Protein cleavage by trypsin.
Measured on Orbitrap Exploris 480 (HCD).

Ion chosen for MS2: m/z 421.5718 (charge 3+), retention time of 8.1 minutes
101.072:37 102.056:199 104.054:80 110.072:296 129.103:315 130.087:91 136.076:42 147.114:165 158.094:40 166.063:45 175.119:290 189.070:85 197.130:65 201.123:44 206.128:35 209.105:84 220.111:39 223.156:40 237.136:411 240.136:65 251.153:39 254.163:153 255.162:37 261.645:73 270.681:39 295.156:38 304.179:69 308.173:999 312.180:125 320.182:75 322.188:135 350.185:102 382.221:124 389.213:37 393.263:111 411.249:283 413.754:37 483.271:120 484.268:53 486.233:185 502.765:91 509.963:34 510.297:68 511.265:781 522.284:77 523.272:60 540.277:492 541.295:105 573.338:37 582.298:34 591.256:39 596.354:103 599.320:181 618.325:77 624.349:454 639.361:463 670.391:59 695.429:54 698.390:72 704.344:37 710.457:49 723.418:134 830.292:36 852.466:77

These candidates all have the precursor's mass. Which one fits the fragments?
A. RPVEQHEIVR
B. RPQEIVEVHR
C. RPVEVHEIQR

RPQEIVEVHR, choice B. The b and y ions that match come to 2 for A, 12 for B and 2 for C.

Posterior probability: 99%
Fragment assignments:
101.072 imm(Q)
102.056 imm(E)
110.072 imm(H)
158.094 y1-NH3
175.119 y1
206.128 y3 2+
237.136 b2-NH3
254.163 b2
261.645 y4-H2O 2+
295.156 y2-NH3
312.180 y2
320.182 y5 2+
382.221 b3
411.249 y3
483.271 a4
511.265 b4
522.284 y4-H2O
523.272 y4-NH3
596.354 a5
624.349 b5
639.361 y5
723.418 b6
852.466 b7